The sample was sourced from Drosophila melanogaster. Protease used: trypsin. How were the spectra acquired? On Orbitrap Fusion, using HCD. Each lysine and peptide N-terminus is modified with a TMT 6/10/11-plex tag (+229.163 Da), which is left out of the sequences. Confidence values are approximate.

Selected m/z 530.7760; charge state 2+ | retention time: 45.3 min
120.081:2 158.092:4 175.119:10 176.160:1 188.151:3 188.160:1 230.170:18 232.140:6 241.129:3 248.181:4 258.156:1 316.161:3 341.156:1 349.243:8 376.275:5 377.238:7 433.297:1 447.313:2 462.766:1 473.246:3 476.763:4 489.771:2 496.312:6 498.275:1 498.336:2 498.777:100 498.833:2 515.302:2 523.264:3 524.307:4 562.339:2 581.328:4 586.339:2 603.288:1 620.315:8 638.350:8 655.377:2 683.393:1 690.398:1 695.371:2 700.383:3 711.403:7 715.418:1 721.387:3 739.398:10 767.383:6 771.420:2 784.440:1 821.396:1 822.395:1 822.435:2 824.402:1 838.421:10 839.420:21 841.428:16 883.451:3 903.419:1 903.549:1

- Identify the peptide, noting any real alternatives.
  #1 FFGGTM(ox)R (0.98)

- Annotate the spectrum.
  [(120.081, "immonium F"), (158.092, "y1-NH3"), (175.119, "y1"), (230.170, "tag ion"), (258.156, "y2-CH4SO"), (349.243, "a1"), (377.238, "b1"), (473.246, "y5-CH4SO"), (496.312, "a2"), (498.777, "prec-CH4SO^2"), (524.307, "b2"), (581.328, "b3"), (620.315, "y6-CH4SO"), (638.350, "b4"), (711.403, "a5"), (721.387, "b5-H2O"), (739.398, "b5"), (822.435, "b6-CH4SO")]

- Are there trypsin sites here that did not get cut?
  Zero missed sites.

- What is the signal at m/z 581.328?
  The peak at m/z 581.328 belongs to b3, i.e. the first 3 residues (FFG), charge 1+.

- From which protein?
  Regucalcin (regucalcin-RD, C6TP78), residues 142 to 148; it is shared, with other genes numbering 1.

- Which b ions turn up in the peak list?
  b1, b2, b3, b4 and b5.